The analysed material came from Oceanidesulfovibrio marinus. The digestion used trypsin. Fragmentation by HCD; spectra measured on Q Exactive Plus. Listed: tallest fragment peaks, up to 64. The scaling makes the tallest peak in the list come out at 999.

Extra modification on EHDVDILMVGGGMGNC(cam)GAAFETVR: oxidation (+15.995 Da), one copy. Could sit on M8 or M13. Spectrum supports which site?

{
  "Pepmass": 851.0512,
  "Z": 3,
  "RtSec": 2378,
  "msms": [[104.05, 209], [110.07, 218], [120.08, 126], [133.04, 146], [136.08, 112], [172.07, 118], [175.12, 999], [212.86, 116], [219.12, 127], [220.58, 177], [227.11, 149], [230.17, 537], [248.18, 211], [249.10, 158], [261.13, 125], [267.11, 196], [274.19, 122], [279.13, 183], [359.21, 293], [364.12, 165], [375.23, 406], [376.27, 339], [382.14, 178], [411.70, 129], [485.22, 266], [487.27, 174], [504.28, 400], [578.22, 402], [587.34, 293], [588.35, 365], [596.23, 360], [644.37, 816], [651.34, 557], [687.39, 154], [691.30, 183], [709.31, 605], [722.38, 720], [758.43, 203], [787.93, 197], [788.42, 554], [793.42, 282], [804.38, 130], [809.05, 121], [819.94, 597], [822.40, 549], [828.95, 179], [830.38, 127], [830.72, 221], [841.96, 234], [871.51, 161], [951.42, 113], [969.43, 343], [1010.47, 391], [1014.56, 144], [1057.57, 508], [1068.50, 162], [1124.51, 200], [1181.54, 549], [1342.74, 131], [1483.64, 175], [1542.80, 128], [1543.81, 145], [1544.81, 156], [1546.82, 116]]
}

It is M8, and not M13, that fits b8++ at 485.22, b8 at 969.43 and y15 at 1483.64. The site turns out to be M8: EHDVDILM(ox)VGGGMGNC(cam)GAAFETVR.

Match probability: 99%
Peak assignments: 104.05 immonium M, 110.07 immonium H, 120.08 immonium F, 133.04 immonium C(cam), 172.07 int(GN), 175.12 y1, 249.10 b2-H2O, 261.13 int(LM(ox)), 267.11 b2, 274.19 y2, 364.12 b3-H2O, 375.23 y3, 382.14 b3, 411.70 b7++, 485.22 b8++, 504.28 y4, 578.22 b5-H2O, 596.23 b5, 651.34 y5, 691.30 b6-H2O, 709.31 b6, 722.38 y6, 793.42 y7, 804.38 b7-H2O, 822.40 b7, 951.42 b8-H2O, 969.43 b8, 1010.47 y9, 1068.50 b9, 1124.51 y10, 1181.54 y11, 1483.64 y15